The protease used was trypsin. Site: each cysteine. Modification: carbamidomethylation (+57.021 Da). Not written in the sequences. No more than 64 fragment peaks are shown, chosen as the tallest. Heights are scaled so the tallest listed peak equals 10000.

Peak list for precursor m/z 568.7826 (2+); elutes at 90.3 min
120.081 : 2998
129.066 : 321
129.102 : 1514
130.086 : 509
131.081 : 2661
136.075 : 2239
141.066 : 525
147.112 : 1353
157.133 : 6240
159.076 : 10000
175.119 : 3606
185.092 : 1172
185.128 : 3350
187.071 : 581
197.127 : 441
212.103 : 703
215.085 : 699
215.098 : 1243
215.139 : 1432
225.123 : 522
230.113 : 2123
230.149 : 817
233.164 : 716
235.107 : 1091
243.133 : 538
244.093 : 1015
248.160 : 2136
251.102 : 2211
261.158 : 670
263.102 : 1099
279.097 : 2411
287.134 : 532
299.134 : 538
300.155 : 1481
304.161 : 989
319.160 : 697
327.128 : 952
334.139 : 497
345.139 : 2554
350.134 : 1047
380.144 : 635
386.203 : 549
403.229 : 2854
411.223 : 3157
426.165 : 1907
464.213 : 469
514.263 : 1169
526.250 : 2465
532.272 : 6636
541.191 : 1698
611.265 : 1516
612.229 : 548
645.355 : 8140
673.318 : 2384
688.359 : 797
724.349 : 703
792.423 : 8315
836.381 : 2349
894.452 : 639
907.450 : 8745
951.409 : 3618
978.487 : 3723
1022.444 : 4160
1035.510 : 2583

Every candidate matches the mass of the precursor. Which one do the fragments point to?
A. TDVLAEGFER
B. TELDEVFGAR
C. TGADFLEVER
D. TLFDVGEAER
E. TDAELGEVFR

Answer: C
b and y ions matched in the spectrum: 3 for A, 2 for B, 12 for C, 4 for D and 3 for E.

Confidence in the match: confident, 99%
Annotation:
175.119 → y1
304.161 → y2
403.229 → y3
532.272 → y4
645.355 → y5
792.423 → y6
907.450 → y7
978.487 → y8
1035.510 → y9
159.076 → b2
230.113 → b3
345.139 → b4
287.134 → y2-NH3
386.203 → y3-NH3
514.263 → y4-H2O
141.066 → b2-H2O
212.103 → b3-H2O
327.128 → b4-H2O
131.081 → a2
129.066 → internal GA
187.071 → internal AD
215.139 → internal LE-CO
225.123 → internal LE-H2O
233.164 → internal FL-CO
235.107 → internal DF-CO
243.133 → internal LE
244.093 → internal GAD
261.158 → internal FL
263.102 → internal DF
334.139 → internal ADF
120.081 → imm F
Likely interfering peptide: IADYFDYTK, 2+, precursor 568.27. Ions: y1 147.112, b2 185.128, y2 248.160, b3 300.155, y3 411.223, y4 526.250, y5 673.318, y6 836.381, y7 951.409, y8 1022.444